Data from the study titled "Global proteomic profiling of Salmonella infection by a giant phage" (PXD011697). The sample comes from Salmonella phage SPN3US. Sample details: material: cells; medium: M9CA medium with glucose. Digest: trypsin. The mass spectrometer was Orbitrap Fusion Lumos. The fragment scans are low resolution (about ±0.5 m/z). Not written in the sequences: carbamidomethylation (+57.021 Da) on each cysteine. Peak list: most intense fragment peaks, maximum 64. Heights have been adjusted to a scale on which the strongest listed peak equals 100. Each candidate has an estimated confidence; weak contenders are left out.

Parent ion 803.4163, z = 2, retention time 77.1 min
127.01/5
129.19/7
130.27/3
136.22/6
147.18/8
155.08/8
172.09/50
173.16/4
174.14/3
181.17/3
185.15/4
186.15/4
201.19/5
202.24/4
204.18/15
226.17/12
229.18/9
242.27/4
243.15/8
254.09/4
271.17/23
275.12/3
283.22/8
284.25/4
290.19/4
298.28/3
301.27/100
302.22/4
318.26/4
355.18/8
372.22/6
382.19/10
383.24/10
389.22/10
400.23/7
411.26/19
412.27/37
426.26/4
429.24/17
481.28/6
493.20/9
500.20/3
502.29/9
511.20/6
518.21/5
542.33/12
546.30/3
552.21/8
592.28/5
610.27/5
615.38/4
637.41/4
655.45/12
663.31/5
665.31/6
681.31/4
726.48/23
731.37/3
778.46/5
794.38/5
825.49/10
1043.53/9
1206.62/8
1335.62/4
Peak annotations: 129.19 y1-H2O; 136.22 imm(Y); 147.18 y1; 155.08 b2-NH3; 172.09 b2; 186.15 y2-H2O; 204.18 y2; 243.15 a3; 254.09 b3-NH3; 271.17 b3; 283.22 y3-H2O; 301.27 y3; 372.22 a4; 382.19 b4-H2O; 383.24 b4-NH3; 400.23 b4; 411.26 y4-H2O; 412.27 y4-NH3; 429.24 y4; 542.33 y5; 546.30 b5-NH3; 637.41 y6-H2O; 655.45 y6; 726.48 y7; 825.49 y8; 1043.53 y9; 1206.62 y10; 1335.62 y11
Best candidate: GNVEYW(diox)VALIQPGK, probability 90%
PTMs: dioxidation on W6
Elemental formula: C74H112N18O22
Precursor mass error: -1.1 ppm
Neutral mass: 1604.818 Da
Order not fixed by the main ion series: G1-N2